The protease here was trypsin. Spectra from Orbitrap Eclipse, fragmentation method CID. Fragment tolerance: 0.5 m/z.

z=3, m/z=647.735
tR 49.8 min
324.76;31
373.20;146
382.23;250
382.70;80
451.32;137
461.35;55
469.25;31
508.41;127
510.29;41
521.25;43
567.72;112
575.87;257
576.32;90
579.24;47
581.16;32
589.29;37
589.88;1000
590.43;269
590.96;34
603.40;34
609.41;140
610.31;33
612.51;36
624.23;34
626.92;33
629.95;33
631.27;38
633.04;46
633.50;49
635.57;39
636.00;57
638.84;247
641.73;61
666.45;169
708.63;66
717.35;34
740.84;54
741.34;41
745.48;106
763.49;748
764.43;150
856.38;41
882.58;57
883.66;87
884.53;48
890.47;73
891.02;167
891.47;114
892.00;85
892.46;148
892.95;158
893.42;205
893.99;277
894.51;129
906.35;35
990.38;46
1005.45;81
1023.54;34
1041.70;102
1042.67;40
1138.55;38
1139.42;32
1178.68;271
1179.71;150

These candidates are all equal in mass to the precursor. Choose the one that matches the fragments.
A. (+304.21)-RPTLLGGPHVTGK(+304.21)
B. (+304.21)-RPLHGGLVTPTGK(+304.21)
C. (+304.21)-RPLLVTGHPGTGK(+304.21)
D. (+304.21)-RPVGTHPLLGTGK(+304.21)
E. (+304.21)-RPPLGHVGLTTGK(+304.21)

C, namely (+304.21)-RPLLVTGHPGTGK(+304.21). For the b and y ions, the match counts are 10 for A, 12 for B, 18 for C, 10 for D and 8 for E.

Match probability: 0.99
Interpreted peaks:
y5++	382.23
y1	451.32
b1	461.35
y2	508.41
b8++	589.88
y3	609.41
y3 isotope	610.31
y10-H2O++	626.92
y10++	636.00
b9++	638.84
y4	666.45
b11++	717.35
y5-H2O	745.48
y5	763.49
y5 isotope	764.43
y6-H2O	882.58
b5	883.66
b5 isotope	884.53
b7	1041.70
b7 isotope	1042.67
b8	1178.68
b8 isotope	1179.71